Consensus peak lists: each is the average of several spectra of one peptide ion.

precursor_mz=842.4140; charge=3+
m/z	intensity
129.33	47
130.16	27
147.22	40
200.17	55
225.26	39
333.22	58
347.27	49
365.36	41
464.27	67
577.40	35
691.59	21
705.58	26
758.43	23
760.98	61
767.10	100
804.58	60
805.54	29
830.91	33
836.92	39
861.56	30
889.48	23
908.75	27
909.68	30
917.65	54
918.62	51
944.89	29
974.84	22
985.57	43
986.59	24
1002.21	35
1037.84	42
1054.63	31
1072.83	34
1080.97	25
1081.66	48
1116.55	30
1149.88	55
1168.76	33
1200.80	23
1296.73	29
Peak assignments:
y1	147.22
y3	333.22
y4	464.27
y5	577.40
y7	804.58
y8	917.65
y9	1054.63
y10	1168.76
y11	1296.73
y12 2+	705.58
y16 2+	944.89
y17 2+	1002.21
y18 2+	1037.84
y19 2+	1080.97
y20 2+	1149.88
y20 3+	767.10
b3	365.36
b9	985.57
b10	1116.55
b15 2+	861.56
b17 2+	974.84
b3-H2O	347.27
a2	200.17
y7 isotope	805.54
b9 isotope	986.59
Proposed peptide: NIHSADAFEMIQNHLNLIMGEK (confidence 99%)
Modified residues: none
Matched intensity: 66%
Bonds covered: 16 of 21
Stretches of unproven order: N1-I2, A7-E9, N16-L17, G20-E21

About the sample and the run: Source species: Zea mays. Note that fragmentation was by HCD. Fragment m/z values are accurate only to about 0.5.